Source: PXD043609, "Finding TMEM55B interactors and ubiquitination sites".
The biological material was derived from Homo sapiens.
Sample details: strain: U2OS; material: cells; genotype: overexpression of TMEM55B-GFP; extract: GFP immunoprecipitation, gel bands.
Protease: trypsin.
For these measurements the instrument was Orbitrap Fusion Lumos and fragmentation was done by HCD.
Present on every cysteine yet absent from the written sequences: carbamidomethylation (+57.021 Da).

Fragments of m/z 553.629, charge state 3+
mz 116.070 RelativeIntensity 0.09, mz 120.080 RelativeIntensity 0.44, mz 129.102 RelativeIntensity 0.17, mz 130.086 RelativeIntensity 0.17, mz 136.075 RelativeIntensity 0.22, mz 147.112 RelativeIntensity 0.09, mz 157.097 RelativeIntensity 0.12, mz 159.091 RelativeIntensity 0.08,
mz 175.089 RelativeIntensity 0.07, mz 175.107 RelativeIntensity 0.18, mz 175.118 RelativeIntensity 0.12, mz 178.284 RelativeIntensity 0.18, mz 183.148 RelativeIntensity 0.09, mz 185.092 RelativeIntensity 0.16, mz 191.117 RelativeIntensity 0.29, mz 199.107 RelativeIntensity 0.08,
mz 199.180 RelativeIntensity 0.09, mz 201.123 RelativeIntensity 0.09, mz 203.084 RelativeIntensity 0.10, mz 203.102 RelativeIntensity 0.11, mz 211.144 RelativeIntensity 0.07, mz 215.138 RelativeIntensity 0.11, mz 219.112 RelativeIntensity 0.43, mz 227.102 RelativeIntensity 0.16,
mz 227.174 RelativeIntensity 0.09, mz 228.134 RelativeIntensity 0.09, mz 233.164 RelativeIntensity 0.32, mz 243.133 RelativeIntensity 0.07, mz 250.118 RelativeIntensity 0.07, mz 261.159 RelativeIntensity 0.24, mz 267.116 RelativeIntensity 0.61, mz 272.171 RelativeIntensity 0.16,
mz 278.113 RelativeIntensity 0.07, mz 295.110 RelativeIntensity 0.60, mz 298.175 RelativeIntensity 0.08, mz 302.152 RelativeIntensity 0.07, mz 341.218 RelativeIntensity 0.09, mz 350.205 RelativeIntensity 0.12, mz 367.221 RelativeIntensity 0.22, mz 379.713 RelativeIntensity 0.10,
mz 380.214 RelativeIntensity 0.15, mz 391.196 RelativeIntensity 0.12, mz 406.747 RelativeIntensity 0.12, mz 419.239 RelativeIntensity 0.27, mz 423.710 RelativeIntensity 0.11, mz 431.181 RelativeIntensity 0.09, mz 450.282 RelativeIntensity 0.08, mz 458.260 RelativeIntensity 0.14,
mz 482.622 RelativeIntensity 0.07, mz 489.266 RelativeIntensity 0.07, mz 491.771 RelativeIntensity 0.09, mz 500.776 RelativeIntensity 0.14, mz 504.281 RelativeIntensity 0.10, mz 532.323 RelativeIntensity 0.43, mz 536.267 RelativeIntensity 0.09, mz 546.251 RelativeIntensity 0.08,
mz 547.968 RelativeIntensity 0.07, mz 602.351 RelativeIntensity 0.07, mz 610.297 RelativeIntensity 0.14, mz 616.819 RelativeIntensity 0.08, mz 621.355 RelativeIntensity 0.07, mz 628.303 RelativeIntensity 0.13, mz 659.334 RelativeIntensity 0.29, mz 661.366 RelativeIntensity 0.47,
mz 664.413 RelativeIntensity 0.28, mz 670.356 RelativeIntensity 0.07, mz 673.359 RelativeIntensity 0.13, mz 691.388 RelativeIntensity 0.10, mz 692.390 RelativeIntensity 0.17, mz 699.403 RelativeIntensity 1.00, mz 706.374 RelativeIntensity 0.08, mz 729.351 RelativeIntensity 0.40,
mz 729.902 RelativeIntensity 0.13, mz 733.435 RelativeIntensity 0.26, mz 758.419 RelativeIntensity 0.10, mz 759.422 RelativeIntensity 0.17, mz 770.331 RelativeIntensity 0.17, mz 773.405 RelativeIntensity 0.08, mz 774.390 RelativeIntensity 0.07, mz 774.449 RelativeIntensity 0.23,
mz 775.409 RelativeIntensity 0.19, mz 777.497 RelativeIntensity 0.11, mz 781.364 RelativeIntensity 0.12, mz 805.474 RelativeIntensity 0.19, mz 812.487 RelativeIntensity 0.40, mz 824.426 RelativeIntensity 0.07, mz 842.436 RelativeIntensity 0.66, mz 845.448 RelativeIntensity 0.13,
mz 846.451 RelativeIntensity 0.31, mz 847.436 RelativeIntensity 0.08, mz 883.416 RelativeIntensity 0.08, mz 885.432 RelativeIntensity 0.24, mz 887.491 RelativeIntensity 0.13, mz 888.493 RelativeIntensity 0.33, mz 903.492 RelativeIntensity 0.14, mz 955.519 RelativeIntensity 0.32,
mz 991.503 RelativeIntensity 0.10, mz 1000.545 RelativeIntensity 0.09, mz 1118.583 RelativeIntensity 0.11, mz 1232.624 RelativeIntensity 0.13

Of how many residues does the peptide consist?
It has 14 residues.

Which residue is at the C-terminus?
It is arginine (R).

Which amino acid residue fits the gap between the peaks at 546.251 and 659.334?
Taking the difference yields 113.083, in agreement with leucine or isoleucine (L/I), residue mass 113.084.

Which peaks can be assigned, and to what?
175.12	y1 +R
272.17	y2 +P
419.24	y3 +F
532.32	y4 +L
661.37	y5 +E
774.45	y6 +L
903.49	y7 +E
1000.55	y8 +P
500.78	y8(2+)
546.25	b5
659.33	b6 +I
885.43	b8 +PE
491.77	y8-H2O(2+)
120.08	imm(F)

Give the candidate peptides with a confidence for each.
* NSKTDIPELELFPR [0.99]

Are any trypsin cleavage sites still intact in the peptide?
1 in total, after K3.